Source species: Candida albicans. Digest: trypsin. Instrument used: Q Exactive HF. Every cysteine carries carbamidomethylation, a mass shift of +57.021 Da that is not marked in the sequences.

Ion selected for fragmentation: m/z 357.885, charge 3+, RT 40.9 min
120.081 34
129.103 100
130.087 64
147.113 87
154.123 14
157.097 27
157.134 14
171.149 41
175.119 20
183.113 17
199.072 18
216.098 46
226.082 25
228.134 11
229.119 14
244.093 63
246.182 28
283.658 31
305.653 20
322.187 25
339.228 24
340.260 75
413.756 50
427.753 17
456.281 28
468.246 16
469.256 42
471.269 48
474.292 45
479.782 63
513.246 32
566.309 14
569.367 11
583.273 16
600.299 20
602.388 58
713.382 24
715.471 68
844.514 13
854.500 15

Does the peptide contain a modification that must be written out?
Modifications to report: none.

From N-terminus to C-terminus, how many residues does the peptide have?
9 amino acid residues.

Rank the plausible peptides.
#1 INEIKDLVK, probability 0.99

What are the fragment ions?
129.10 [y1-H2O], 130.09 [y1-NH3], 147.11 [y1], 216.10 [int NE-CO], 226.08 [int NE-H2O], 228.13 [b2], 229.12 [int DL], 244.09 [int NE], 246.18 [y2], 413.76 [y7-H2O++], 456.28 [y4-H2O], 471.27 [y8-NH3++], 474.29 [y4], 479.78 [y8++], 602.39 [y5], 713.38 [b6], 715.47 [y6], 844.51 [y7]

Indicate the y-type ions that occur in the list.
y1, y2, y4, y5, y6, y7 and y8.

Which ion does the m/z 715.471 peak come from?
m/z: 715.471 | Ion: y6 | Description: the last 6 residues (IKDLVK), charge 1+

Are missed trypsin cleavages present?
1, namely after K5.